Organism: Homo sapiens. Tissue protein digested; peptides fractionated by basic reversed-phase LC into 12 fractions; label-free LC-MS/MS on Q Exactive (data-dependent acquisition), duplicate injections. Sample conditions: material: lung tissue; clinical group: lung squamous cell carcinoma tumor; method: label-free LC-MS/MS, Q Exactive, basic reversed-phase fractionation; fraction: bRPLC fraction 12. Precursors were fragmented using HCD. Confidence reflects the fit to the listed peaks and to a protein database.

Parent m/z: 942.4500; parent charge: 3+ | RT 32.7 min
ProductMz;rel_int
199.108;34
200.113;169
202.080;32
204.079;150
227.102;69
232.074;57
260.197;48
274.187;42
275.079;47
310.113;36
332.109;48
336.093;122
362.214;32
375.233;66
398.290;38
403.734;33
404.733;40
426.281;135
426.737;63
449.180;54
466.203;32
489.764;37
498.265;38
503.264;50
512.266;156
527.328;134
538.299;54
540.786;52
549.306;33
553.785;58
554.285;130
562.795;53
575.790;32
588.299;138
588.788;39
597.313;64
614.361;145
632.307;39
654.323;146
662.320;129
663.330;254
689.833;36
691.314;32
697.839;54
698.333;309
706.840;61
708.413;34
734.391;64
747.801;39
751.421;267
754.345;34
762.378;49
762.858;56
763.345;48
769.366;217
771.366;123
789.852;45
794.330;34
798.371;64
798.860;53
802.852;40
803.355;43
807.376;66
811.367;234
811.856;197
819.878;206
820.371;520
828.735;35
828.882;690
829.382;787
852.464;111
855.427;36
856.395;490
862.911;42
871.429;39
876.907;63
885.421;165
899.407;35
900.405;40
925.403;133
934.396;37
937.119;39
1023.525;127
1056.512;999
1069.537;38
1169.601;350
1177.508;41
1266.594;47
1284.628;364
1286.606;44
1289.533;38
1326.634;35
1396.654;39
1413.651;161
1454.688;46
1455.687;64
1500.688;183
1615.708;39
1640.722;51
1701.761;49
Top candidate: (+43.01)-RLLTSHTGNTSNSEDILSSAC(+57.02)YTVR (0.99)
Monoisotopic mass: 2824.3410 Da
Backbone bonds with an ion: 19 of 24
Source protein: Plakophilin-1 (PKP1, Q13835)
Taxon: Homo sapiens
Observed mass: 2824.328 Da
Stretches of unproven order: G8-N9, S11-N12, L17-S18, V24-R25
Ion assignments: y2 at 274.19, y3 at 375.23, y4 at 538.30, y5 at 698.33, y6 at 769.37, y7 at 856.40, y9 at 1056.51, y10 at 1169.60, y11 at 1284.63, y12 at 1413.65, y13 at 1500.69, y15 at 1701.76, b1 at 200.11, b3 at 426.28, b4 at 527.33, b5 at 614.36, b6 at 751.42, b7 at 852.46, b7^2 at 426.74, b9 at 1023.53, b9^2 at 512.27, b10^2 at 562.80, b12^2 at 663.33, b13^2 at 706.84, b14^2 at 771.37, b15^2 at 828.88, b16^2 at 885.42, y8-18 at 925.40, y11-18 at 1266.59, y12-17 at 1396.65, y14-18^2 at 798.86, b6-17 at 734.39, b9-18^2 at 503.26, b10-18^2 at 553.79, b10-17^2 at 554.29, b11-18^2 at 597.31, b12-18^2 at 654.32, b13-18^2 at 697.84, b14-18^2 at 762.38, b14-17^2 at 762.86, b15-18^2 at 819.88, b15-17^2 at 820.37, b16-17^2 at 876.91, a3 at 398.29, SN internal at 202.08, AC(+57.02)-28 internal at 204.08, AC(+57.02) internal at 232.07, SED internal at 332.11, b15^2 M+1 at 829.38